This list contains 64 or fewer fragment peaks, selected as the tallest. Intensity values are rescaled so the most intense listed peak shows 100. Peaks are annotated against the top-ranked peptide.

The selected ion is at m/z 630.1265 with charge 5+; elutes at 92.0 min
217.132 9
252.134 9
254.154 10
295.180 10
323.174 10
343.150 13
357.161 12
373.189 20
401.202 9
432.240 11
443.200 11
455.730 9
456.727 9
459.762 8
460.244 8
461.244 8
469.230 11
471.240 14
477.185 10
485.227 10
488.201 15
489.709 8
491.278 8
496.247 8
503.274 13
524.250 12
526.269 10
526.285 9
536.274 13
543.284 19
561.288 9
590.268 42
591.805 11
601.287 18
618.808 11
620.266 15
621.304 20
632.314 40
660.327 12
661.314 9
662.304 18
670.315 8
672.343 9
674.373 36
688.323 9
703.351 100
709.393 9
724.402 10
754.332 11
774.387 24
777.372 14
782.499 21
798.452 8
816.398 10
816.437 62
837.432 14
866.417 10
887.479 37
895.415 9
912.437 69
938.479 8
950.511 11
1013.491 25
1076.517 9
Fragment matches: y5 621.30, y8 912.44, y8^2+ 456.73, y9 1013.49, b5 524.25, b6 661.31, b7 774.39, b8^2+ 469.23, b11^2+ 618.81, y8-NH3 895.42, y12-H2O^2+ 670.32, b3-H2O 254.15, b12-H2O^2+ 660.33, int KPNM 471.24, int SDHH 477.19
Putative peptide: ALSDHHIYLEGTLLKPNMVTPGHAC[Propionamide]TQK isolated at M+1 (0.75) or ALSDHHIYLEGTLLKPN[Deamidated]MVTPGHAC[Propionamide]TQK (0.10) or other (0.15)

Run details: Origin (species): Homo sapiens. Experimental condition: material: cerebral cortex; clinical group: Alzheimer disease; extract: sarkosyl-insoluble fraction. Peptides were produced with trypsin as the protease. The instrument was timsTOF Pro.